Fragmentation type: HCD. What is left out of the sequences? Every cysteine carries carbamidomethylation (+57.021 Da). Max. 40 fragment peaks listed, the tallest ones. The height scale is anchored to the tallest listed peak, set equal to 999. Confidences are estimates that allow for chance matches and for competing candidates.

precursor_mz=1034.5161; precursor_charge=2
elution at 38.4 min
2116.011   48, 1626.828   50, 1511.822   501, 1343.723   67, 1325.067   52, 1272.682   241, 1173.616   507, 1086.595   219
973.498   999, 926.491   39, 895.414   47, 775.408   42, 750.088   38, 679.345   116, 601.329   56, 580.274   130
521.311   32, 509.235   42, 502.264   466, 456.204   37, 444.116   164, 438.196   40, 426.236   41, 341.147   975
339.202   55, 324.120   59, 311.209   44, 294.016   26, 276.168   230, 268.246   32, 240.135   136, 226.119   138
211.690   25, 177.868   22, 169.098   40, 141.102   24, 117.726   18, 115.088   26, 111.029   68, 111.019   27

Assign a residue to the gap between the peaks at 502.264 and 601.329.
It works out to 99.065, which fits valine (V) (residue mass 99.068).

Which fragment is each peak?
mz,ion
141.102,int PA-CO
169.098,int PA
226.119,int PQ
240.135,int PAA
276.168,y2
339.202,int PAAV
341.147,int PQD
426.236,int PAAVS
502.264,y4
509.235,int PQDPA
580.274,int PQDPAA
601.329,y5
775.408,y7
895.414,b9
926.491,y18^2+
973.498,y9
1086.595,y10
1173.616,y11
1272.682,y12
1343.723,y13
1511.822,y15
1626.828,y16

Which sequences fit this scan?
SEPQDPAAVSLPTSSVPETR
Est. probability: 0.99